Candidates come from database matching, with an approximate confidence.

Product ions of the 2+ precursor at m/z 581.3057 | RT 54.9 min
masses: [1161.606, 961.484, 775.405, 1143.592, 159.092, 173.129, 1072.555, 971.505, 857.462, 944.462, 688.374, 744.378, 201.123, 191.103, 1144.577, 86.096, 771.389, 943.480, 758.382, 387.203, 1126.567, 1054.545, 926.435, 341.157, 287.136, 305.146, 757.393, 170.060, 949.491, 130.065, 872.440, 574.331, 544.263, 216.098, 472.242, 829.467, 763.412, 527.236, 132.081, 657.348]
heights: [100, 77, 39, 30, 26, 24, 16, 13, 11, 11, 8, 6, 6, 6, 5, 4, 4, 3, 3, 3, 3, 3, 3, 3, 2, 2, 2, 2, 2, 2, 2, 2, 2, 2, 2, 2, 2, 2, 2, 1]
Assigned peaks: 191.103 y2 +TA, 305.146 y3 +N, 574.331 y5 +RI, 688.374 y6 +N, 775.405 y7 +S, 961.484 y8 +W, 201.123 b2 +SL, 387.203 b3 +W, 744.378 b6 +SNR, 857.462 b7 +I, 971.505 b8 +N, 1072.555 b9 +T, 287.136 y3-H2O, 757.393 y7-H2O, 758.382 y7-NH3, 943.480 y8-H2O, 944.462 y8-NH3, 472.242 y8-H2O++, 1054.545 b9-H2O, 173.129 a2, 829.467 a7, 1161.606 precursor, 216.098 NT internal, 544.263 WSNR internal, 86.096 Imm-L/I, 159.092 Imm-W
Match: SLWSNRINTA (confident, 99%)
Elemental formula: C50H80N16O16
Calculated monoisotopic mass: 1160.5938 Da
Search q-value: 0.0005
Source protein: Integrator complex subunit 13 (INTS13, Q9NVM9)
Protein positions: 655-664
Order not fixed by the main ion series: S1-L2

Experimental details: The sample was obtained from Homo sapiens. Sample conditions: run type: fraction series; strain: SK-N-MC expressing HLA-A*02:01; material: cells; health: Ewing sarcoma; treatment: untreated; extract: HLA class I peptides (bb7.2 immunoprecipitation); fraction: 9. Enzyme field: none; sample not digested. Instrument: Orbitrap Fusion.